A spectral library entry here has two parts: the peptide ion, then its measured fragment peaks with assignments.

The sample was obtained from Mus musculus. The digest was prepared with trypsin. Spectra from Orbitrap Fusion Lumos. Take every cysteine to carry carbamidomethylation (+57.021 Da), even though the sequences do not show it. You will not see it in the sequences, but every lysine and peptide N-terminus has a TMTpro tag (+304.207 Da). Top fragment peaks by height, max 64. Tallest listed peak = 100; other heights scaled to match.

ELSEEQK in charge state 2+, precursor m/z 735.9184
110.071 6.57
173.149 7.60
175.119 2.75
176.159 5.46
178.166 2.97
181.580 7.40
205.094 2.84
217.081 2.67 internal SE
230.161 2.91
230.170 46.77
232.176 8.89
248.193 3.25
258.144 5.21
297.200 2.29
304.229 3.39
305.214 29.13 tag ion
305.502 2.32
333.188 3.44
356.194 2.30
388.287 15.38
406.261 17.33 a1
419.257 2.75
425.169 2.34
434.256 67.80 b1
451.319 30.60 y1
516.883 2.33
519.345 10.26 a2
547.340 25.60 b2
562.352 8.78 y2-NH3
579.378 14.99 y2
580.962 2.27
598.152 2.72
606.378 4.42 a3
615.346 2.51
616.360 2.51 b3-H2O
634.372 15.87 b3
686.385 3.06
690.410 3.86 y3-H2O
695.331 2.41
708.420 13.60 y3
719.384 2.75
745.405 4.12 b4-H2O
757.427 2.37
763.414 23.94 b4
769.377 3.75
837.463 6.09 y4
864.461 9.05 a5
892.456 28.05 b5
902.328 2.53
909.482 5.03
924.494 15.29 y5
992.519 2.84 a6
1002.492 2.50
1020.513 13.07 b6
1037.577 11.19 y6
1038.527 5.04
1086.546 2.96
1116.877 2.65
1166.619 6.50
1241.666 8.51
1296.686 15.31
1313.701 100.00
1315.601 3.43
1469.828 32.06
Certainty: 0.99

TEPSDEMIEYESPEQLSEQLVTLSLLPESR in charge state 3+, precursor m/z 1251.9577
136.075 15.60 imm(Y)
138.055 15.65
171.112 5.42
175.118 19.64 y1
199.107 13.93 internal EP-CO
201.123 6.51 internal LS
204.086 7.68
211.144 5.89 internal LP
227.102 23.11 internal EP
230.113 5.58 internal EQ-CO
240.097 5.23 internal EQ-H2O
242.149 7.64 internal QL
243.133 7.12 internal IE
244.129 11.09
258.108 7.26 internal EQ
262.150 36.28 y2
305.214 9.90 tag ion
314.134 8.96 internal EPS
331.161 5.25
345.140 6.47 internal SEQ
353.181 5.28
355.160 43.09 internal PEQ
404.282 10.97
406.262 28.12 b1
442.192 12.85 internal SPEQ
451.319 8.83
451.748 6.65
468.245 12.43 internal PEQL
471.219 26.20 y4-NH3
488.245 100.00 y4
505.330 21.23
535.304 38.89 b2
555.277 8.84 internal PEQLS
562.351 12.40
601.329 26.17 y5
689.349 6.45
714.412 12.38 y6
719.388 7.54 b4
774.432 19.04
801.445 45.31 y7
832.485 5.50
834.416 37.96 b5
902.488 12.29
914.528 9.39 y8
963.457 74.46 b6
985.526 18.01
1003.535 16.16
1015.576 42.16 y9
1094.497 67.87 b7
1114.571 9.02
1114.646 28.59 y10
1132.578 10.71
1179.587 5.43 a8
1202.604 31.52
1207.582 31.47 b8
1227.727 10.61 y11
1336.623 43.36 b9
1346.654 7.42
1355.789 13.02 y12
1484.828 11.86 y13
1499.688 21.83 b10
1571.863 25.44 y14
1628.726 18.12 b11
1715.762 15.95 b12
Certainty: 0.99

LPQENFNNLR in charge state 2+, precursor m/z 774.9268
110.071 12.30
120.080 15.15 imm(F)
136.075 9.67
138.055 24.40
144.065 3.76
158.092 5.66 y1-NH3
168.065 6.43
173.128 3.48
175.119 26.73 y1
181.579 7.92
204.086 11.58
212.102 3.21
226.118 11.15
227.102 3.54
230.170 27.27
232.176 5.29
235.118 6.46
247.075 4.11
288.203 6.12 y2
304.161 12.27
304.230 4.79
305.214 37.16 tag ion
316.096 4.67
322.187 4.27
323.224 12.99
355.161 8.23 internal PQE
376.288 11.24
385.219 4.18 y3-NH3
388.287 6.75
390.303 16.44 a1
392.245 4.86
402.247 3.63 y3
404.282 14.89
418.298 38.35 b1
451.228 3.39
451.319 28.30
469.203 5.50 internal PQEN
499.261 3.33 y4-NH3
508.342 3.92
522.357 4.17
532.341 5.30
533.343 8.22
547.343 3.68
548.371 8.13
552.366 5.39
588.277 4.63
643.411 3.20 b3
661.402 15.56
663.356 3.97 y5
770.395 6.11
777.399 15.72 y6
886.493 4.09 b5
898.480 4.94
957.449 3.72
1097.502 3.92
1102.466 5.32
1114.523 5.51 y9-NH3
1131.552 45.39 y9
1319.680 5.02
1371.690 4.40
1376.698 16.48
1388.710 9.77
1392.721 100.00
1393.610 6.41
Certainty: 0.99